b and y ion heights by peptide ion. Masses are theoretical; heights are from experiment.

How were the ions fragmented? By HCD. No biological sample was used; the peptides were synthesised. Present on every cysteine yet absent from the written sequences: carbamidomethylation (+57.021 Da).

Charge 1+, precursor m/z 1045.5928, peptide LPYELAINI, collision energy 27
211.1441 4 b2
246.1448 2 y2
359.2289 2 y3
374.2074 6 b3
503.2500 50 b4
543.3501 1 y5
616.3341 26 b5
672.3926 2 y6
687.3712 100 b6
800.4553 36 b7
914.4982 17 b8
932.5088 6 y8

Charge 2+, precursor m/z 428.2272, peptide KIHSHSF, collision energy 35
166.0863 100 y1
242.1863 11 b2
253.1183 30 y2
302.1717 11 b5++
307.6377 15 y5++
345.6877 14 b6++
364.1797 4 y6++
379.2452 6 b3
390.1772 30 y3
466.2773 4 b4
477.2092 18 y4
603.3362 7 b5
614.2681 27 y5
690.3682 1 b6
727.3522 9 y6

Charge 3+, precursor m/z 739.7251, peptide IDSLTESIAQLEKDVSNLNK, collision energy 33
147.1128 10 y1
229.1183 73 b2
261.1557 25 y2
316.1503 49 b3
374.2398 12 y3
575.3148 19 y5
644.3488 7 y11++
674.3832 12 y6
679.8674 24 y12++
736.4094 10 y13++
779.9254 37 y14++
789.4101 9 y7
844.4467 39 y15++
894.9705 100 y16++
917.5051 16 y8
951.5126 17 y17++
995.0286 50 y18++
1046.5476 17 y9
1052.5420 40 y19++
1159.6317 20 y10
1358.7274 21 y12

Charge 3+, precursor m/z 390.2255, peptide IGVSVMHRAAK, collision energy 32
147.1128 17 y1
171.1128 15 b2
218.1499 4 y2
289.1870 4 y3
291.6772 7 y5++
357.1974 19 y6++
406.7316 16 y7++
445.2881 12 y4
450.2476 71 y8++
499.7818 22 y9++
528.2925 100 y10++
582.3470 36 y5
713.3875 54 y6
812.4559 11 y7
899.4880 35 y8

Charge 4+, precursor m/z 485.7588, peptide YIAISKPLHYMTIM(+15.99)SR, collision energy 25
175.1190 1 y1
205.0968 1 y3++
261.6389 2 y4++
262.1510 4 y2
277.1547 17 b2
312.1627 1 y5++
338.7050 1 b6++
341.8710 1 b9+++
348.1918 6 b3
396.2255 3 b10+++
409.1864 18 y3
422.2108 2 y10+++
439.9056 1 b11+++
459.2146 2 y7++
461.2758 1 b4
464.9091 1 y11+++
473.5882 1 b12+++
493.9197 5 y12+++
512.3029 6 b9++
522.2704 6 y4
527.7441 6 y8++
531.6144 11 y13+++
548.3079 1 b5
555.2935 100 y14+++
584.2861 1 y9++
592.9882 30 y15+++
593.8346 3 b10++
623.3181 18 y5
632.8125 27 y10++
659.3549 2 b11++
676.4028 1 b6
696.8600 4 y11++
709.8787 5 b12++
740.3760 32 y12++
754.3586 10 y6
766.4207 1 b13++
796.9180 8 y13++
832.4366 3 y14++
917.4219 6 y7
1054.4808 1 y8
1264.6177 1 y10

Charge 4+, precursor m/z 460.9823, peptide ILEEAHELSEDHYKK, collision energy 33
147.1128 82 y1
227.1754 42 b2
275.2078 72 y2
288.1686 57 y4++
345.6821 30 y5++
410.2034 5 y6++
429.2106 44 y10+++
438.2711 61 y3
452.8896 24 y11+++
453.7194 27 y7++
495.9038 6 y12+++
510.2614 16 y8++
538.9180 10 y13+++
574.7828 22 y9++
575.3300 60 y4
576.6127 22 y14+++
643.3122 98 y10++
678.8307 63 y11++
690.3569 41 y5
743.3521 49 y12++
807.8734 88 y13++
819.3995 28 y6
822.3992 9 b7
906.4316 100 y7
1019.5156 69 y8
1148.5582 61 y9

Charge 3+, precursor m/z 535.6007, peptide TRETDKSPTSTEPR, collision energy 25
175.1190 1 y1
258.1561 1 b2
272.1717 79 y2
295.1506 1 y5++
345.6745 1 y6++
366.1878 4 b6++
387.1987 1 b3
394.2009 100 y7++
409.7038 34 b7++
437.7169 34 y8++
458.2302 9 b8++
488.2463 2 b4
501.7644 7 y9++
502.2620 11 y4
508.7540 11 b9++
552.2700 5 b10++
589.2940 20 y5
602.7938 1 b11++
603.2733 18 b5
609.8017 1 y11++
667.3151 68 b12++
674.3230 2 y12++
690.3417 14 y6
715.8416 1 b13++
731.3682 34 b6
787.3945 29 y7
818.4003 24 b7
874.4265 6 y8

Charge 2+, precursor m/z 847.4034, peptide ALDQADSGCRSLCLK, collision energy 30
147.1128 39 y1
185.1284 30 b2
260.1969 33 y2
300.1554 17 b3
420.2275 40 y3
428.2140 6 b4
499.2511 18 b5
540.7681 23 y9++
598.2816 10 y10++
614.2780 27 b6
633.8001 7 y11++
697.8294 100 y12++
717.8087 15 b13++
755.3428 82 y13++
811.8849 18 y14++
993.4968 17 y8
1080.5288 63 y9
1195.5558 54 y10
1266.5929 33 y11
1274.5793 31 b12
1434.6100 19 b13
1509.6785 7 y13
1547.6941 20 b14

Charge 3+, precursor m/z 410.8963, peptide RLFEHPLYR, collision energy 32
175.1190 51 y1
270.1924 3 b2
274.6632 44 y4++
338.1823 28 y2
342.1848 14 b5++
343.1927 4 y5++
417.2609 14 b3
447.2532 3 b7++
451.2664 41 y3
546.3035 94 b4
548.3191 100 y4
683.3624 26 b5
685.3780 3 y5

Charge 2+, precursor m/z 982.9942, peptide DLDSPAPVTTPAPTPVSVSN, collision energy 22
133.0608 8 y1
220.0928 64 y2
229.1183 5 b2
319.1612 8 y3
344.1452 12 b3
406.1932 36 y4
431.1772 25 b4
528.2300 8 b5
599.2672 61 b6
602.3144 61 y6
696.3199 4 b7
795.3883 46 b8
800.4149 31 y8
871.4520 4 y9
896.4360 35 b9
968.5048 100 y10
997.4836 66 b10
1069.5524 34 y11
1165.5735 26 b12
1170.6001 28 y12
1363.6740 30 b14
1366.7213 24 y14
1559.7952 7 b16

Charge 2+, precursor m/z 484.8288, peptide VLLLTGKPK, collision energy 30
147.1128 5 y1
213.1598 90 b2
244.1656 20 y2
265.6685 1 y5++
322.2105 3 y6++
326.2438 28 b3
372.2605 3 y3
378.7525 12 y7++
429.2820 18 y4
435.2946 11 y8++
439.3279 2 b4
530.3297 71 y5
643.4138 76 y6
756.4978 100 y7
869.5818 11 y8

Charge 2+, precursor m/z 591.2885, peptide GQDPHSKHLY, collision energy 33
182.0812 9 y1
186.0873 36 b2
295.1652 27 y2
301.1143 28 b3
392.7086 17 y6++
432.2242 35 y3
441.2350 100 y7++
444.2096 25 b8++
498.7485 13 y8++
500.7516 60 b9++
535.2260 9 b5
560.3191 8 y4
562.7778 2 y9++
622.2579 8 b6
647.3511 23 y5
750.3529 15 b7
784.4100 16 y6
881.4628 53 y7
887.4119 7 b8
996.4897 10 y8